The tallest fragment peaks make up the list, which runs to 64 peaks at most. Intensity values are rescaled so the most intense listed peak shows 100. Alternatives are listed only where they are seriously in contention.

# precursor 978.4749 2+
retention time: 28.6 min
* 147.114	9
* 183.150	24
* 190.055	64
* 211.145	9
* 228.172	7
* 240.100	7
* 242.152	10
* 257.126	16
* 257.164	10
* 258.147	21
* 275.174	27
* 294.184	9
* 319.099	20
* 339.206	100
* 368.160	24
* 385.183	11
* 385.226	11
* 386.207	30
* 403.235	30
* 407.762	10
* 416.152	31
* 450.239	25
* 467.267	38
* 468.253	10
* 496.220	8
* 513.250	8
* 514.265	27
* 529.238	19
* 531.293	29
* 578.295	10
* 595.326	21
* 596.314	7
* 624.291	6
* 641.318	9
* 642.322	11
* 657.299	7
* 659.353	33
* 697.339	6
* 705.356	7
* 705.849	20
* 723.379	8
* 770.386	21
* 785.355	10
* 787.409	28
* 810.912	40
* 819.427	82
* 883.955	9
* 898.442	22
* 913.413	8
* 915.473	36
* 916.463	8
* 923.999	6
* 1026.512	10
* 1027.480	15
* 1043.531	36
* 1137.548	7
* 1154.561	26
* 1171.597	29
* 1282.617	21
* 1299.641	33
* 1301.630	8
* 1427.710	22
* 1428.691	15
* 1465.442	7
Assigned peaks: 257.13 (y2-H2O) | 385.18 (y3-H2O)
Best match: GKSQQQQQQQQQQQQQ
Match probability: 60%
Could also be: none close

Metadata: Taxonomy: Homo sapiens. Acquired with HCD fragmentation.